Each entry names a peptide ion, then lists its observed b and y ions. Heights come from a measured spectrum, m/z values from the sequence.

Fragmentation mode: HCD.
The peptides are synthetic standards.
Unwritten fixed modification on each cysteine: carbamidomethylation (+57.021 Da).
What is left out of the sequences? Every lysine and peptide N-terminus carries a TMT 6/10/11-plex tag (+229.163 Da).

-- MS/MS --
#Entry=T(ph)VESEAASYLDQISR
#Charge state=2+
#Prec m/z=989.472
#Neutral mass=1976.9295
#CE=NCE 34
|m/z|int|label|
|:-:|:-:|:-:|
|175.119|21|y1|
|262.151|7|y2|
|375.235|4|y3|
|411.184|34|b1|
|503.294|100|y4|
|510.253|5|b2|
|639.295|14|b3|
|731.405|9|y6|
|855.370|5|b5|
|894.468|14|y7|
|926.407|5|b6|
|981.500|23|y8|
|997.444|6|b7|
|1052.537|19|y9|
|1123.574|22|y10|
|1252.617|10|y11|
|1339.649|28|y12|
|1468.691|21|y13|
|1475.650|4|b11|
|1567.760|23|y14|

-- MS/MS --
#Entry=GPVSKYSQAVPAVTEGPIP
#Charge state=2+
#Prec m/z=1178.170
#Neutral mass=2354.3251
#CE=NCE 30
|m/z|int|label|
|:-:|:-:|:-:|
|116.071|3|y1|
|229.155|1|y2|
|287.192|2|b1|
|326.207|5|y3|
|383.229|4|y4|
|483.313|3|b3|
|512.271|2|y5|
|570.345|1|b4|
|613.319|5|y6|
|688.901|24|b9++|
|738.435|100|b10++|
|786.961|5|b11++|
|822.480|34|b12++|
|872.014|48|b13++|
|880.477|18|y9|
|922.538|26|b14++|
|927.603|4|b5|
|979.546|1|y10|
|986.551|2|y17++|
|987.059|40|b15++|
|1015.570|56|b16++|
|1050.583|2|y11|
|1064.096|10|b17++|
|1090.666|3|b6|
|1120.638|49|b18++|
|1178.642|36|y12|
|1305.757|5|b8|
|1376.794|17|b9|
|1475.862|48|b10|
|1643.952|3|b12|
|1743.021|4|b13|
|1844.068|1|b14|
|1973.111|1|b15|

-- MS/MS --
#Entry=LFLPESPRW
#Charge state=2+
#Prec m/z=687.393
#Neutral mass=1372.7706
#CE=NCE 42
|m/z|int|label|
|:-:|:-:|:-:|
|205.097|2|y1|
|343.254|74|b1|
|361.198|3|y2|
|458.251|15|y3|
|490.323|100|b2|
|545.283|35|y4|
|603.407|97|b3|
|674.326|3|y5|
|700.460|2|b4|
|771.378|39|y6|
|829.502|30|b5|
|884.462|13|y7|
|916.534|12|b6|

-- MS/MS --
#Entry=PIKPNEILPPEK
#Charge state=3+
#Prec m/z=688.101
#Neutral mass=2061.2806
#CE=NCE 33
|m/z|int|label|
|:-:|:-:|:-:|
|301.689|10|y3++|
|350.216|52|y4++|
|376.276|10|y1|
|399.286|17|b3++|
|440.307|4|b2|
|504.834|5|b5++|
|505.318|6|y2|
|569.355|61|b6++|
|602.371|27|y3|
|625.897|74|b7++|
|699.424|100|y4|
|730.966|3|b9++|
|797.565|4|b3|
|811.998|2|y10++|
|812.508|11|y5|
|925.592|2|y6|
|1137.703|1|b6|
|1250.787|3|b7|
|1265.730|2|y9|
|1363.871|4|b8|

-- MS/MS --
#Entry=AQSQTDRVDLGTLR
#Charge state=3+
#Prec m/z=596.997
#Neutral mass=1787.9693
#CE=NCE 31
|m/z|int|label|
|:-:|:-:|:-:|
|175.119|40|y1|
|465.280|60|y8++|
|559.356|60|y5|
|615.817|100|b9++|
|751.394|20|b12++|

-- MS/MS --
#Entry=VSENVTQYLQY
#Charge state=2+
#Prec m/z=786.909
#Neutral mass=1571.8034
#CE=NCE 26
|m/z|int|label|
|:-:|:-:|:-:|
|182.081|3|y1|
|310.140|21|y2|
|329.239|2|b1|
|423.224|7|y3|
|586.287|3|y4|
|659.356|17|b4|
|758.425|47|b5|
|859.472|28|b6|
|987.531|100|b7|
|1150.594|60|b8|
|1263.678|64|b9|

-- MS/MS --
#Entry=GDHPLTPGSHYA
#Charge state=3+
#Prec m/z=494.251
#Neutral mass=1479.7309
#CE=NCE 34
|m/z|int|label|
|:-:|:-:|:-:|
|253.118|13|y2|
|270.142|16|b3++|
|316.145|4|y6++|
|318.669|10|b4++|
|375.211|12|b5++|
|390.177|8|y3|
|402.219|48|b2|
|425.735|18|b6++|
|471.738|3|y9++|
|477.209|2|y4|
|502.772|7|b8++|
|534.231|5|y5|
|539.278|100|b3|
|546.288|8|b9++|
|614.817|2|b10++|
|631.283|28|y6|
|636.330|1|b4|
|732.331|14|y7|
|749.414|5|b5|
|845.415|2|y8|
|850.462|7|b6|
|1091.568|1|b9|

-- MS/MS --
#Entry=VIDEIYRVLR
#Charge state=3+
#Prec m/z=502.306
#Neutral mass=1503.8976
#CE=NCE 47
|m/z|int|label|
|:-:|:-:|:-:|
|175.119|71|y1|
|288.203|14|y2|
|329.239|49|b1|
|353.722|6|y5++|
|387.271|24|y3|
|410.264|15|y6++|
|442.323|23|b2|
|474.785|21|y7++|
|532.298|6|y8++|
|557.350|100|b3|
|559.824|6|b7++|
|588.840|9|y9++|
|686.392|39|b4|
|799.476|6|b5|
|962.540|3|b6|

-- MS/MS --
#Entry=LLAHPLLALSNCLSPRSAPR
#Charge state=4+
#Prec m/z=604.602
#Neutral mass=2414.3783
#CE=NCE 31
|m/z|int|label|
|:-:|:-:|:-:|
|175.119|6|y1|
|332.721|31|b4++|
|342.201|1|y6++|
|343.254|4|b1|
|381.247|10|b5++|
|385.717|1|y7++|
|430.241|1|y4|
|437.789|27|b6++|
|456.338|7|b2|
|494.331|15|b7++|
|522.274|2|y9++|
|527.375|42|b3|
|529.850|13|b8++|
|579.296|7|y10++|
|584.658|29|y16+++|
|622.812|24|y11++|
|630.344|2|y17+++|
|664.434|57|b4|
|679.354|35|y12++|
|691.718|2|y19+++|
|714.872|70|y13++|
|771.414|100|y14++|
|827.956|19|y15++|
|876.483|27|y16++|

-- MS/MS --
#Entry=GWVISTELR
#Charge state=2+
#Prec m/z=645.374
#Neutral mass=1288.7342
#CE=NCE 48
|m/z|int|label|
|:-:|:-:|:-:|
|175.119|93|y1|
|287.192|57|b1|
|288.203|84|y2|
|417.246|5|y3|
|473.271|90|b2|
|518.293|5|y4|
|572.339|100|b3|
|605.325|7|y5|
|685.423|30|b4|
|718.409|8|y6|
|772.456|16|b5|
|817.478|7|y7|
|873.503|4|b6|
|1002.546|2|b7|
|1003.557|4|y8|